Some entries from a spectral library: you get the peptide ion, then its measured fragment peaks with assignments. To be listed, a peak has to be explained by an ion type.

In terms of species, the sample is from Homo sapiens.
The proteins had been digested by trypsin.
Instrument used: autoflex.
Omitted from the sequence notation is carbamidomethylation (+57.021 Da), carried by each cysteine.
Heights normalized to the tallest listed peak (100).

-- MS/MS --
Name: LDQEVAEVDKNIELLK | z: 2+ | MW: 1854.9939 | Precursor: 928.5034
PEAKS
pk 229.114 20 <b(2)>
pk 329.186 45 <a(3)>
pk 356.217 19 <internal IEL>
pk 373.132 22 <internal DQE>
pk 486.217 100 <b(4)>
pk 502.324 15 <y(4)>
pk 567.273 18 <b(5)-H2O>
pk 656.316 71 <b(6)>
pk 729.438 15 <y(6)>
pk 789.889 36 <b(14)-H2O++>
pk 798.920 16 <b(14)++>
pk 805.440 17 <y(14)-H2O++>
pk 805.940 51 <y(14)-NH3++>
pk 857.545 13 <y(7)>
pk 972.566 24 <y(8)>
pk 1071.637 43 <y(9)>
pk 1200.687 30 <y(10)>
pk 1271.742 19 <y(11)>
Certainty: near certain, 99%

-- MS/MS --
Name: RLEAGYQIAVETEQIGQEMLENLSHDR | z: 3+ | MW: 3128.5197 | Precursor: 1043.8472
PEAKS
pk 427.200 47 <y(3)>
pk 514.233 41 <y(4)>
pk 551.301 51 <b(10)++>
pk 627.322 42 <y(5)>
pk 657.348 37 <b(12)-H2O++>
pk 672.338 41 <b(6)-H2O>
pk 686.324 34 <y(11)++>
pk 690.357 35 <b(6)>
pk 721.872 51 <b(13)-H2O++>
pk 741.366 50 <y(6)>
pk 771.372 32 <y(13)++>
pk 870.400 100 <y(7)>
pk 931.512 50 <b(8)>
pk 950.447 32 <y(16)++>
pk 1008.496 29 <b(18)++>
pk 1065.518 30 <b(19)-NH3++>
pk 1130.569 46 <b(20)++>
pk 1230.657 33 <b(11)>
pk 1243.576 45 <y(10)>
pk 1331.704 30 <b(12)>
Certainty: near certain, 99%

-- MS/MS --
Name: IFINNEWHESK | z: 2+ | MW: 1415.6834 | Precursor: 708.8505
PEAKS
pk 233.163 10 <a(2)>
pk 261.157 15 <b(2)>
pk 345.174 6 <y(3)-H2O>
pk 363.188 10 <y(3)>
pk 500.251 6 <y(4)>
pk 570.260 7 <y(9)-NH3++>
pk 570.761 8 <y(9)-NH3++ iso1>
pk 578.768 18 <y(9)++>
pk 652.304 48 <y(10)++>
pk 668.310 10 <y(5)-H2O>
pk 686.323 41 <y(5)>
pk 700.332 15 <precursor-NH3++>
pk 815.375 13 <y(6)>
pk 912.388 7 <y(7)-NH3>
pk 929.417 39 <y(7)>
pk 1025.437 9 <y(8)-H2O>
pk 1043.447 100 <y(8)>
pk 1139.525 8 <y(9)-NH3>
pk 1156.536 47 <y(9)>
Certainty: near certain, 99%

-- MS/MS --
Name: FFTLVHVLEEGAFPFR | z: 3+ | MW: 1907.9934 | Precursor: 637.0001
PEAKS
pk 295.140 16 <b(2)>
pk 396.184 17 <b(3)>
pk 419.238 39 <y(3)>
pk 451.263 34 <internal TLVH>
pk 534.794 17 <b(9)-H2O++>
pk 566.305 31 <y(4)>
pk 590.345 15 <b(5)-H2O>
pk 651.331 21 <y(11)++>
pk 694.364 44 <y(6)>
pk 745.409 16 <b(6)>
pk 807.930 100 <y(14)++>
pk 823.397 31 <y(7)>
pk 952.438 27 <y(8)>
pk 957.555 15 <b(8)>
pk 1065.533 24 <y(9)>
Certainty: near certain, 99%

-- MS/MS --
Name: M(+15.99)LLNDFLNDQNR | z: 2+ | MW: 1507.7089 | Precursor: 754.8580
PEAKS
pk 233.130 49 <a(2)>
pk 343.160 14 <internal LND>
pk 374.206 41 <b(3)>
pk 417.217 34 <y(3)>
pk 488.246 22 <b(4)>
pk 532.241 17 <y(4)>
pk 603.275 24 <b(5)>
pk 646.286 89 <y(5)>
pk 746.342 30 <precursor-NH3++>
pk 750.342 35 <b(6)>
pk 759.368 59 <y(6)>
pk 906.444 49 <y(7)>
pk 1021.466 53 <y(8)>
pk 1135.505 100 <y(9)>
pk 1248.601 29 <y(10)>
Certainty: near certain, 99%